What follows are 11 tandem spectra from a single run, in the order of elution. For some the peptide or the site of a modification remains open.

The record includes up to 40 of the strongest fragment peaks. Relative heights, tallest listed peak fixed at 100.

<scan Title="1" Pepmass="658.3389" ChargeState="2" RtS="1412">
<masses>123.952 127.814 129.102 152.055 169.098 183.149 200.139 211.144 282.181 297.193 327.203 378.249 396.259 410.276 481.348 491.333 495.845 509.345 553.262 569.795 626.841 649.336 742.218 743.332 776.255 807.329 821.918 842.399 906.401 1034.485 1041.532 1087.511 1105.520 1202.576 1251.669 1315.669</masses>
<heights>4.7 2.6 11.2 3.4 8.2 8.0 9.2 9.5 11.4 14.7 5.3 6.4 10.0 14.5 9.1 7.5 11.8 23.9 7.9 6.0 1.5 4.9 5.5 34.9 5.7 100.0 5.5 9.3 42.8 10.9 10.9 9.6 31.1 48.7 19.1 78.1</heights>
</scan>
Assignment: LPAKVPSRGDEM[+15.9949]
How sure: fairly high
Mods: oxidation on M12 | Calculated mass: 1314.6602 Da | Matched intensity: 85% | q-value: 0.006
Peaks accounted for: PA internal 169.10, a(2) 183.15, AK internal 200.14, b(2) 211.14, b(3) 282.18, PAK internal 297.19, PAKV internal 396.26, b(4) 410.28, a(5) 481.35, b(5)-H2O 491.33, b(5) 509.35, y(10) 2+ 553.26, prec-H2O 2+ 649.34, y(7)-CH4SO 743.33, y(7) 807.33, y(8)-CH4SO 842.40, y(8) 906.40, y(9) 1034.49, y(10)-CH4SO 1041.53, y(10)-H2O 1087.51, y(10) 1105.52, y(11) 1202.58, prec 1315.67

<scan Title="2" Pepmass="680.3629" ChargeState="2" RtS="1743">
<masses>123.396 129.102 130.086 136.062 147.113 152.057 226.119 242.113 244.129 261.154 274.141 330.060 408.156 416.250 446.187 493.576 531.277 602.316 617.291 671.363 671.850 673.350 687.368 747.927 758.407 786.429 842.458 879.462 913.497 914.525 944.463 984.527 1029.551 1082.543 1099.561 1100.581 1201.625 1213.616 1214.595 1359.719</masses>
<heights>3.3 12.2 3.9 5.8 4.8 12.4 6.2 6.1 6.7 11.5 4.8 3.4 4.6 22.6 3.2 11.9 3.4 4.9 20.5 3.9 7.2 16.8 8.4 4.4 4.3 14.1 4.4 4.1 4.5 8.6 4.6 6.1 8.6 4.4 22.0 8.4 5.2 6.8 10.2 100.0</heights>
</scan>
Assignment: none found

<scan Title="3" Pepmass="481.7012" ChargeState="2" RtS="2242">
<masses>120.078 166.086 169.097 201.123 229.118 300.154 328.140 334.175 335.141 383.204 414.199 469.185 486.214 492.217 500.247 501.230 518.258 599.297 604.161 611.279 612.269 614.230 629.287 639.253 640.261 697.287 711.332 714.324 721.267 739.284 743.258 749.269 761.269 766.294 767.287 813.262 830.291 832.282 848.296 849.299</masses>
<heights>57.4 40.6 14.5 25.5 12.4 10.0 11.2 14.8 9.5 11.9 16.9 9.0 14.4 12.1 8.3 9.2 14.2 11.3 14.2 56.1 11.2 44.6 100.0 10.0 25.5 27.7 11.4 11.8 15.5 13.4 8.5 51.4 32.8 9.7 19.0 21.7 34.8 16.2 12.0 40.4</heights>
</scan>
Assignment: unknown

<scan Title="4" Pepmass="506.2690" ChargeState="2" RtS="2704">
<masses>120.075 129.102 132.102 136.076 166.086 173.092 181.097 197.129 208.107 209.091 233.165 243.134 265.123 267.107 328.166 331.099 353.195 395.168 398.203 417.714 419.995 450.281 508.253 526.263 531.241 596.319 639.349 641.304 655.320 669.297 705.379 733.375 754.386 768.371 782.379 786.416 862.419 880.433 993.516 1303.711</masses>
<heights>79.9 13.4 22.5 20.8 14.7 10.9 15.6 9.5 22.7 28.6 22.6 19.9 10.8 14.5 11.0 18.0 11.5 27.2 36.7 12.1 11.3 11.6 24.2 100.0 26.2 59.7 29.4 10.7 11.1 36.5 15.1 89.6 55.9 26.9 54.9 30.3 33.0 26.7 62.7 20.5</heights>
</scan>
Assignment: QPFLGAHEL
How sure: high
Mods: none | Calculated mass: 1010.5185 Da | Matched intensity: 49% | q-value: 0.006
Peaks accounted for: y(1) 132.10, b(2)-H2O 208.11, b(2)-NH3 209.09, y(2)-H2O 243.13, HE internal 267.11, GAHE internal 395.17, y(3) 398.20, y(5)-H2O 508.25, y(5) 526.26, b(6)-H2O 596.32, y(6) 639.35, b(7)-H2O 733.38, y(7) 786.42, b(8)-H2O 862.42, b(8) 880.43

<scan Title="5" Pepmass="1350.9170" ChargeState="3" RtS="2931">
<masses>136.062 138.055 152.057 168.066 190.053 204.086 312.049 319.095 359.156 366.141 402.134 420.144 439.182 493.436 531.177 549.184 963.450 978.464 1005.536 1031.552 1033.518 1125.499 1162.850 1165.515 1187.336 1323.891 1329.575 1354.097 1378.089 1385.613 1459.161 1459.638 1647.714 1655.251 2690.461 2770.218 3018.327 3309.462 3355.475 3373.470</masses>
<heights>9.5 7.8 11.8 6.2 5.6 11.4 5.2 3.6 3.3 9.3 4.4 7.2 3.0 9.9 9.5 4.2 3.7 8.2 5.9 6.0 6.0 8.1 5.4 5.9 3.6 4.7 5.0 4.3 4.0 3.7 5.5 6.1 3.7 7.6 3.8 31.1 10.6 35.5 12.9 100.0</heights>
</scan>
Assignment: no peptide assigned

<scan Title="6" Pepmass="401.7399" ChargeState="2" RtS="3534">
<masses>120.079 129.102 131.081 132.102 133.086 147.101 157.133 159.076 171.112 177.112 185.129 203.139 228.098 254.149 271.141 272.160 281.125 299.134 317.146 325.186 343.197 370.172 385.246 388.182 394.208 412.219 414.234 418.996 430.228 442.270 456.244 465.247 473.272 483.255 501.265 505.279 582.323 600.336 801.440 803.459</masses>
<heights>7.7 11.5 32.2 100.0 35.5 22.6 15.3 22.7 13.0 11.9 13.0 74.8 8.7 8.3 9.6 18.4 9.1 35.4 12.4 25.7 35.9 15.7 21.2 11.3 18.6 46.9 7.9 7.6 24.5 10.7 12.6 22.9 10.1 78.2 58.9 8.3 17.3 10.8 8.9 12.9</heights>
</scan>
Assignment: SASALAVAL
How sure: medium
Alternatives: SLAAASVAL (very low)
Different peptides fit this precursor.
Peaks accounted for for the first candidate: a(2) 131.08, y(1) 132.10, b(2) 159.08, AV internal 171.11, y(2)-H2O 185.13, y(2) 203.14, b(3)-H2O 228.10, SAL-H2O internal 254.15, SAL internal 272.16, b(4)-H2O 299.13, b(4) 317.15, ASAL internal 343.20, b(5)-H2O 412.22, b(5) 430.23, a(6) 473.27, b(6)-H2O 483.26, b(6) 501.27, b(7)-H2O 582.32, b(7) 600.34

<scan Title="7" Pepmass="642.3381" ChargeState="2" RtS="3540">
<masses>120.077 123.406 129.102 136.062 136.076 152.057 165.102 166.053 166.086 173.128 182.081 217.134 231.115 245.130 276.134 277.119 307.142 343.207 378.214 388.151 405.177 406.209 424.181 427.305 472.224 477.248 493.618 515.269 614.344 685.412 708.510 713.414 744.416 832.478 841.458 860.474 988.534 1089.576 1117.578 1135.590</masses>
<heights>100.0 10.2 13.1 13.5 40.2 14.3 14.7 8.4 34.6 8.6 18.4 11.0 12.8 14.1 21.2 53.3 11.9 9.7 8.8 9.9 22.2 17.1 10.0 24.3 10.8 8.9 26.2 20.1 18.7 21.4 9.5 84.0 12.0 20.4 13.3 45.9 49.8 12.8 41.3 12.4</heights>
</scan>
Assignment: none found
A peptide near this m/z would explain some peaks: FPNRVVFQEF (2+, m/z 641.84): y(1) 166.09, b(2) 245.13, b(4) 515.27, b(5) 614.34, b(6) 713.41, b(7) 860.47, b(8) 988.53, b(9) 1117.58, y(9) 1135.59

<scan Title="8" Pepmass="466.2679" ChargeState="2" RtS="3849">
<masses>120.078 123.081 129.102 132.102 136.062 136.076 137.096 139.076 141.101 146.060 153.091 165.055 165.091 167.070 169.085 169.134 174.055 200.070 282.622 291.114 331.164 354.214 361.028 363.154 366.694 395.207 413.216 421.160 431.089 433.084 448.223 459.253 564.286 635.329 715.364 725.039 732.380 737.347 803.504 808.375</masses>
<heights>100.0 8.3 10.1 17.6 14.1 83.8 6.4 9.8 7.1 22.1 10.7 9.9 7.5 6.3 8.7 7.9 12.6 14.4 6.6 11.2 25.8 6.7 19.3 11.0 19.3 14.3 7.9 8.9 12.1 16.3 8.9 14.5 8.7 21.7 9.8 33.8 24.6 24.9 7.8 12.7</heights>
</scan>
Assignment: unidentified

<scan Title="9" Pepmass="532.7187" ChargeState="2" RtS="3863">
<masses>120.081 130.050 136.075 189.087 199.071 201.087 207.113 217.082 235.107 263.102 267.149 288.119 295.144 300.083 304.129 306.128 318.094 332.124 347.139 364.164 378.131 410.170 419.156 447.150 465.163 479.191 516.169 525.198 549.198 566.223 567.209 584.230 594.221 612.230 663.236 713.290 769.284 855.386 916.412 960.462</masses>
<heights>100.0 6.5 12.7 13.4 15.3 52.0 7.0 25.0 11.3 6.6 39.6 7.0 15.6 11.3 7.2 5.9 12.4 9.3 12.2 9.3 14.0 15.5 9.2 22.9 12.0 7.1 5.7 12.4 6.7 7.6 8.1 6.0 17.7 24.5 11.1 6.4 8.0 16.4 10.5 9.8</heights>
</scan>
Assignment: FFDDSFSEA
How sure: fairly high
Mods: none | Calculated mass: 1063.4135 Da | Matched intensity: 68% | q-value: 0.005
Peaks accounted for: Imm-F 120.08, SE-CO internal 189.09, SE-H2O internal 199.07, y(2)-H2O 201.09, SF-CO internal 207.11, SE internal 217.08, SF internal 235.11, FD internal 263.10, a(2) 267.15, y(3)-H2O 288.12, b(2) 295.14, DDS-H2O internal 300.08, y(3) 306.13, DDS internal 318.09, FDD internal 378.13, b(3) 410.17, FDDS internal 465.16, b(4) 525.20, b(5)-H2O 594.22, b(5) 612.23

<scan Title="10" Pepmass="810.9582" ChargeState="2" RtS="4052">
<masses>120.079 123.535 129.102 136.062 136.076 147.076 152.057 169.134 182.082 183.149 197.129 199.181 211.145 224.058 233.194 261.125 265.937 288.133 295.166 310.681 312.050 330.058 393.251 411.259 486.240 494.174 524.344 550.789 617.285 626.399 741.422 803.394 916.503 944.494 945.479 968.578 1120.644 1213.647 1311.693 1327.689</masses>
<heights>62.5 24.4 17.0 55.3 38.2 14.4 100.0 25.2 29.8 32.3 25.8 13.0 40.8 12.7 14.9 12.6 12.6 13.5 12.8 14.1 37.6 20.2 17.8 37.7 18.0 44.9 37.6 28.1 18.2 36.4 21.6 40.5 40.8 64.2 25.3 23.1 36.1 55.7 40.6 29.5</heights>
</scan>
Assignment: IPVTLIDM[+15.9949]DKALLY
How sure: fairly high
Mods: oxidation on M8 | Calculated mass: 1619.8844 Da | Matched intensity: 28% | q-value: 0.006
Peaks accounted for: Imm-Y 136.08, y(1) 182.08, a(2) 183.15, b(2) 211.15, y(2) 295.17, b(4)-H2O 393.25, b(4) 411.26, b(5) 524.34, b(11) 1213.65, y(11) 1311.69

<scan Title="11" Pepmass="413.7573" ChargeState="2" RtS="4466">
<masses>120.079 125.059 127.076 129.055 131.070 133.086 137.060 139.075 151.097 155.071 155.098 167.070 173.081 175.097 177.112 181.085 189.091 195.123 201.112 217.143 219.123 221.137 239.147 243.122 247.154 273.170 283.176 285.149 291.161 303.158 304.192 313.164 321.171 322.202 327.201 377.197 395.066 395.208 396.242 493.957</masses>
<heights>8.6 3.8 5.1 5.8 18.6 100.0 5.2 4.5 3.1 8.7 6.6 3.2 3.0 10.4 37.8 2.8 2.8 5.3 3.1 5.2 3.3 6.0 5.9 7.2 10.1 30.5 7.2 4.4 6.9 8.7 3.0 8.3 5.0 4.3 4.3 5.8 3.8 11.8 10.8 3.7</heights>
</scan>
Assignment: unknown

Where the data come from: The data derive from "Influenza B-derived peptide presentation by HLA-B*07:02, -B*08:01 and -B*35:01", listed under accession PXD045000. Origin (species): Homo sapiens. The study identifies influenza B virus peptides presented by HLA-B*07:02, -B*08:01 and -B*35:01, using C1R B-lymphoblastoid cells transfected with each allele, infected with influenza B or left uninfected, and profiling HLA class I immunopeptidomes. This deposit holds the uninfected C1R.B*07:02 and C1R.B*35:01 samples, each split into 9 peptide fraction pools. Sample conditions: strain: C1R.B*35:01; material: B-lymphoblastoid cells; genotype: transfected with HLA-B*35:01; treatment: uninfected; extract: HLA class I peptides immunopurified with W6/32 antibody; fraction: pool 1. Digestion: none; peptides measured without protease treatment. Spectra were acquired on Q Exactive.